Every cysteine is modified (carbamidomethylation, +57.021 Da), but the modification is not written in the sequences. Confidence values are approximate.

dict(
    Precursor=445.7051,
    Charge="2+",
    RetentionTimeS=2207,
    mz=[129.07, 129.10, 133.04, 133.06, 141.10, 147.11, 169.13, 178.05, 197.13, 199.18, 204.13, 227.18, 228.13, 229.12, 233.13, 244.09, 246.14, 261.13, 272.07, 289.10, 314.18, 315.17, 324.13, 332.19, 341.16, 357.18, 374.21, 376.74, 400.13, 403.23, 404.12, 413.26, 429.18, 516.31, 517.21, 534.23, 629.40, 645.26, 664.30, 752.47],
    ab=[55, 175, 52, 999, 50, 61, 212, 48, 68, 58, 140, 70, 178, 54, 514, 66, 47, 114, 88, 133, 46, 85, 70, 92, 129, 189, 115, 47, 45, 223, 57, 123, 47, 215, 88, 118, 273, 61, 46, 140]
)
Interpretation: LNECQLN
Certainty: 0.95
Modified residues: only the fixed ones | Bonds covered: 5 of 6 | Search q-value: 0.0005 | Protein match: Glycinin G4 (GY4, P02858) | Protein positions: 29-35 | Species: Glycine max | Cleavage: one end was not made by the enzyme | Residues whose order the peaks leave open: L1-N2
Peak identities: {"133.04": "imm C(cam)", "133.06": "y1", "228.13": "b2", "229.12": "y2-NH3", "246.14": "y2", "357.18": "b3", "404.12": "internal-NEC", "517.21": "b4", "534.23": "y4", "645.26": "b5"}

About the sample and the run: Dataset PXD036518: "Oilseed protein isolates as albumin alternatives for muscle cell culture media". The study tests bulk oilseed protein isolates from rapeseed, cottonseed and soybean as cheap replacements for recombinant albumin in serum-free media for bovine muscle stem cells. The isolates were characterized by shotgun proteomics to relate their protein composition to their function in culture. Digestion of the proteins employed trypsin. Instrument = Orbitrap Exploris 480; fragmentation = HCD.